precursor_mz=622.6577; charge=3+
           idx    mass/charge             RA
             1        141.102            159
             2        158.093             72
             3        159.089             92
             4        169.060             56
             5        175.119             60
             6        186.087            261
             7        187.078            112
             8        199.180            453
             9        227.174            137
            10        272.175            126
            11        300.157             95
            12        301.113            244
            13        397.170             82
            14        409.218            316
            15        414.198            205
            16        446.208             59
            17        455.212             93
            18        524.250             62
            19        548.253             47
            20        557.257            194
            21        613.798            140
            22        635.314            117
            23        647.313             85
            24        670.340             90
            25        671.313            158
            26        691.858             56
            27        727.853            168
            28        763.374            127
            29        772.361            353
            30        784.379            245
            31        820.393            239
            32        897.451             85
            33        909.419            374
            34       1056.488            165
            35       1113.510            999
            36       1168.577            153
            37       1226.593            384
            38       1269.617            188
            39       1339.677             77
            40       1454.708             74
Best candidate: LLNADLIGFHTFDYAR (confidence 0.99)
Modified residues: none; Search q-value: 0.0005; Source protein: Alpha,alpha-trehalose-phosphate synthase [UDP-forming] 5 (TPS5, O23617); Position in protein: 252-267; Taxon: Arabidopsis thaliana; Termini: one end was not made by the enzyme; Order not fixed by the main ion series: Y14-A15
Labelled peaks:
158.093,y1-NH3
175.119,y1
186.087,int. NA
199.180,a2
227.174,b2
300.157,int. ADL
301.113,int. NAD
409.218,y3
414.198,int. LNAD
446.208,y7-H2O²⁺
455.212,y7²⁺
524.250,y4
548.253,y9-H2O²⁺
557.257,y9²⁺
613.798,y10²⁺
670.340,y11²⁺
671.313,y5
727.853,y12²⁺
763.374,y13²⁺
772.361,y6
820.393,y14²⁺
909.419,y7
1056.488,y8
1113.510,y9
1226.593,y10
1339.677,y11
1454.708,y12

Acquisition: Organism(s): Arabidopsis thaliana. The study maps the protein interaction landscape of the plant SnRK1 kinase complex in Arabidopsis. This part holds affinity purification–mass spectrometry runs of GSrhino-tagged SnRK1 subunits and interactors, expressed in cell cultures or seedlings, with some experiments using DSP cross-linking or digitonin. Proteins were digested with trypsin.